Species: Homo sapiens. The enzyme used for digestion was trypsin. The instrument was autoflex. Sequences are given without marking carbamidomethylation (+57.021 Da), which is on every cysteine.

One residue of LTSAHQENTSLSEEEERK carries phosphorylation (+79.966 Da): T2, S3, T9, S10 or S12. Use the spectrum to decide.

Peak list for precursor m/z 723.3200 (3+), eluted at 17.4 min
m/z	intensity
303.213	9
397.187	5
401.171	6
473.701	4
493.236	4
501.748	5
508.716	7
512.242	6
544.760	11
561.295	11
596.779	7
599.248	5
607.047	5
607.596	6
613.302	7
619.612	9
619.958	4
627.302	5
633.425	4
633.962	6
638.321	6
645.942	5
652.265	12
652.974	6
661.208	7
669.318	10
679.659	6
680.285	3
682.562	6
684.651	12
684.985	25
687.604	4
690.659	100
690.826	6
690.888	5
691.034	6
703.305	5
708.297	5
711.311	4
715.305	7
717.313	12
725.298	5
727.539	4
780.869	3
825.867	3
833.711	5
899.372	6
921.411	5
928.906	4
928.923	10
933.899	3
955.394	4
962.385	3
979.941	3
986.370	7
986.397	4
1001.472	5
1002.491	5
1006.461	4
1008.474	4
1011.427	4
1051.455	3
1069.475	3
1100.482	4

It is S12, and not S10, that fits y_7 at 986.370 and b_10 at 1069.475. ion(s): y_7 at 986.370 and b_10 at 1069.475 | fits: S12 | does not fit: T9. Placement on S12 fits b_6 at 638.321, y_15²⁺ at 933.899 and y_7 at 986.370; placement on S3 does not. Modified at S12: LTSAHQENTSLS[+79.9663]EEEERK.

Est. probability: 95%
Assigned peaks: {"303.213": "y_2", "561.295": "y_4", "986.370": "y_7", "933.899": "y_15²⁺", "638.321": "b_6", "1069.475": "b_10", "1011.427": "b_17²⁺", "1001.472": "y_8-H3PO4", "544.760": "y_9-H3PO4²⁺", "780.869": "y_13-H3PO4²⁺", "1051.455": "b_10-H2O", "690.826": "b_13-H3PO4²⁺", "690.659": "precursor-H3PO4³⁺", "717.313": "precursor-H2O³⁺"}